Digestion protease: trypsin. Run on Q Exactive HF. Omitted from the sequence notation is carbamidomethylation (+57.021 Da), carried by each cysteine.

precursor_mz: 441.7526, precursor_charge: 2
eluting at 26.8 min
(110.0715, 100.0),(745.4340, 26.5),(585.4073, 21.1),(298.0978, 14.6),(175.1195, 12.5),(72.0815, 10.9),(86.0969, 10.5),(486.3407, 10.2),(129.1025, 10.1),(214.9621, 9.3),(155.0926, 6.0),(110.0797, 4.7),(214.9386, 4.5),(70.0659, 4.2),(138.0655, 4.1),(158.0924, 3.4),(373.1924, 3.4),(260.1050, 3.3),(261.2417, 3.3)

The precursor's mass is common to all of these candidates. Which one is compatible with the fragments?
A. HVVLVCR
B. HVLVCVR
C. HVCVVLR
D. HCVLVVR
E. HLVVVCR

Option D.

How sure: 99%
Explained peaks:
175.1195: y1
486.3407: y4
585.4073: y5
745.4340: y6
298.0978: b2
158.0924: y1-NH3
260.1050: int(CV)
373.1924: int(CVL)
72.0815: immonium V
86.0969: immonium L/I
110.0715: immonium H